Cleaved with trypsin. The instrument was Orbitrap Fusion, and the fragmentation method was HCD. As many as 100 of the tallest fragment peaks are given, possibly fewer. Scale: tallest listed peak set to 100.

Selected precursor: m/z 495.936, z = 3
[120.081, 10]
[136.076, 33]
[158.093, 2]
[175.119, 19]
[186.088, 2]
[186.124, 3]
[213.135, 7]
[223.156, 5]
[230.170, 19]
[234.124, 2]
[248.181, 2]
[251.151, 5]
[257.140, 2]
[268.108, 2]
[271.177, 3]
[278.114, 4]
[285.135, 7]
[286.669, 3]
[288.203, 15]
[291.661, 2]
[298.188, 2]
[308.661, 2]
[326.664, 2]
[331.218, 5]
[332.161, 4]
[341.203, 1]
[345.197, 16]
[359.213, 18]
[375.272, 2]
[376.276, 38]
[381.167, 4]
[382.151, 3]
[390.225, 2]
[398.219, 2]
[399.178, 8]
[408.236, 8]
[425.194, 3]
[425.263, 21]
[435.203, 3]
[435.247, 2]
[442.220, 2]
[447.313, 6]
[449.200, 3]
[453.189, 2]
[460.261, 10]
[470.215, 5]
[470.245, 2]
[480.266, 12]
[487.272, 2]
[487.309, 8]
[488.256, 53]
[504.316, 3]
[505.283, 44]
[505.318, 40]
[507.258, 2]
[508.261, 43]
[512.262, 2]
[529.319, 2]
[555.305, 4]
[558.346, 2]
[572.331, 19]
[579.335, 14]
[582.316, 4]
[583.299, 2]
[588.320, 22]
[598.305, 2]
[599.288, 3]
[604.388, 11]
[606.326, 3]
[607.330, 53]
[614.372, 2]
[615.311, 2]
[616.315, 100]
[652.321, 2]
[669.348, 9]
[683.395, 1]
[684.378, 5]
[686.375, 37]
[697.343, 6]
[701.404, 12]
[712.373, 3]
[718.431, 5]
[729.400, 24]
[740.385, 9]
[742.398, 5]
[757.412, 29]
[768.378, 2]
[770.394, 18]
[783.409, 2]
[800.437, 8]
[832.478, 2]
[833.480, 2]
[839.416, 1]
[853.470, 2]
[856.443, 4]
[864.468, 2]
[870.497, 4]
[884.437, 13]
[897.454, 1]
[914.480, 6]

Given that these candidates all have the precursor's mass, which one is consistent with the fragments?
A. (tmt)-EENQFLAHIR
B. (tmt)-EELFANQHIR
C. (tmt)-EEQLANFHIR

The answer is (tmt)-EEQLANFHIR, option C. Matched b and y ions per candidate: 6 for A, 6 for B and 15 for C.

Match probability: 0.90
Annotated peaks: 175.119 = y1; 288.203 = y2; 425.263 = y3; 213.135 = y3²⁺; 572.331 = y4; 286.669 = y4²⁺; 686.375 = y5; 757.412 = y6; 870.497 = y7; 359.213 = b1; 488.256 = b2; 616.315 = b3; 729.400 = b4; 800.437 = b5; 914.480 = b6; 158.093 = y1-NH3; 271.177 = y2-NH3; 408.236 = y3-NH3; 555.305 = y4-NH3; 669.348 = y5-NH3; 740.385 = y6-NH3; 853.470 = y7-NH3; 470.245 = b2-H2O; 598.305 = b3-H2O; 599.288 = b3-NH3; 712.373 = b4-NH3; 783.409 = b5-NH3; 897.454 = b6-NH3; 331.218 = a1; 460.261 = a2; 588.320 = a3; 701.404 = a4; 186.088 = int AN; 223.156 = int HI-CO; 251.151 = int HI; 257.140 = int FH-CO; 285.135 = int FH; 398.219 = int FHI; 399.178 = int NFH; 470.215 = int ANFH; 512.262 = int NFHI; 120.081 = F immonium; 230.170 = whole tag
Likely also present: (tmt)-DYVYNVEK(tmt)/3 at m/z 496.61, with 376.276 = y1; 505.318 = y2; 508.261 = b2; 604.388 = y3; 607.330 = b3; 718.431 = y4; 770.394 = b4; 884.437 = b5